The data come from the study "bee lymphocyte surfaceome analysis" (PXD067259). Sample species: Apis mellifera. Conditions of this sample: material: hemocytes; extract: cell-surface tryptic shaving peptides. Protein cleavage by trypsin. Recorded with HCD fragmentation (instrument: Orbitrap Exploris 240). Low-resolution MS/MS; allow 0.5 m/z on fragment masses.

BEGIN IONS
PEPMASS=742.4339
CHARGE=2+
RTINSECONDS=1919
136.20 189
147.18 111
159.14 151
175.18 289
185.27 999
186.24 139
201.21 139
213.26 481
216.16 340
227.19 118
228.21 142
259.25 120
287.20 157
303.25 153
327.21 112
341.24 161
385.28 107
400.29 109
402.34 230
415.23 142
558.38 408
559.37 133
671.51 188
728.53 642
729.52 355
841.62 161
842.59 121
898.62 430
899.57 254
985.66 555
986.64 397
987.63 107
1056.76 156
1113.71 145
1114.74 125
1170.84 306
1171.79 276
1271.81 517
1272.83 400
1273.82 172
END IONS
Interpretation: LVTGGASGLGLGVVQR
Probability: 0.99
Modified residues: none; Molecular formula: C64H114N20O20; Precursor mass error: +1.0 ppm; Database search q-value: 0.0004; From protein: 3-hydroxyacyl-CoA dehydrogenase type-2 (725274, A0A7M7G1R7); Organism: Apis mellifera; Precursor neutral mass: 1482.853 Da
Fragment annotation: 175.18 y(1)+ | 303.25 y(2)+ | 402.34 y(3)+ | 558.38 y(5)+ | 671.51 y(6)+ | 728.53 y(7)+ | 841.62 y(8)+ | 898.62 y(9)+ | 985.66 y(10)+ | 1056.76 y(11)+ | 1113.71 y(12)+ | 1170.84 y(13)+ | 1271.81 y(14)+ | 213.26 b(2)+ | 385.28 y(3)-NH3+ | 185.27 a(2)+ | 400.29 a(5)+ | 559.37 y(5)+ isotope | 729.52 y(7)+ isotope | 899.57 y(9)+ isotope | 986.64 y(10)+ isotope | 1114.74 y(12)+ isotope | 1171.79 y(13)+ isotope | 1272.83 y(14)+ isotope